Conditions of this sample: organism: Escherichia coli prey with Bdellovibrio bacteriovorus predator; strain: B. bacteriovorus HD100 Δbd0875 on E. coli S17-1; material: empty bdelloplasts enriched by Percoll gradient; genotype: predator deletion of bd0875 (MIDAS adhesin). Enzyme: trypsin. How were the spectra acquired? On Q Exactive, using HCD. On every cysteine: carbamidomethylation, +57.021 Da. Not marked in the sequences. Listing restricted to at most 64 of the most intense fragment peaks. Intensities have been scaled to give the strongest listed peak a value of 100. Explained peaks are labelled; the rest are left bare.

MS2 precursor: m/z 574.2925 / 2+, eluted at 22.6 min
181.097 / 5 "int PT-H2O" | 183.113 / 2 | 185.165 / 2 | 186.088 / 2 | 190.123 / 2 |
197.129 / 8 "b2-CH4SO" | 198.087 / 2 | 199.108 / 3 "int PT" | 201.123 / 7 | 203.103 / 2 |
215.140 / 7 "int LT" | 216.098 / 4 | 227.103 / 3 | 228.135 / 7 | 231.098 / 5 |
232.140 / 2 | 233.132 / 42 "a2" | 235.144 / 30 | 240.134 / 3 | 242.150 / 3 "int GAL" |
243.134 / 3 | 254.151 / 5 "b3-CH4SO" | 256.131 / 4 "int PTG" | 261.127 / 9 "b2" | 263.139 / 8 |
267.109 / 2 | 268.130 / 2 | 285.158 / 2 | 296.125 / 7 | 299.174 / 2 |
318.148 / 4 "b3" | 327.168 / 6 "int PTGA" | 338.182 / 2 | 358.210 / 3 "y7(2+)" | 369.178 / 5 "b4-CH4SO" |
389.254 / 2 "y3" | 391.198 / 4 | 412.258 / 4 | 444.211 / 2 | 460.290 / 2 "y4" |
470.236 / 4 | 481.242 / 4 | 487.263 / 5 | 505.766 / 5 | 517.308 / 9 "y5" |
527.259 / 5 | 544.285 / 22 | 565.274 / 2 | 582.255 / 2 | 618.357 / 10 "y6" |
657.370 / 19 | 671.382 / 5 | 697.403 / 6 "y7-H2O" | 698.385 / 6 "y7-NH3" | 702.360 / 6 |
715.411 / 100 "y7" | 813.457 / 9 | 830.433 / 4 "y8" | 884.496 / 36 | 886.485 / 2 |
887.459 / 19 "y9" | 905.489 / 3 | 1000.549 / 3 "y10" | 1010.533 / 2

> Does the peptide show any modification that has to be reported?
Affirmative: oxidation on M1.

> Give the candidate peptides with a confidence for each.
M(ox)IGDPTGALTR
Conf.: 99%

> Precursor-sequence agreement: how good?
Theory gives m/z 574.2924; the error is then +0.1 ppm.

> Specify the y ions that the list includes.
y3, y4, y5, y6, y7, y8, y9 and y10.

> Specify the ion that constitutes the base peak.
The peak at m/z 715.411 is the ion y7, which here means the last 7 residues (PTGALTR), charge 1+.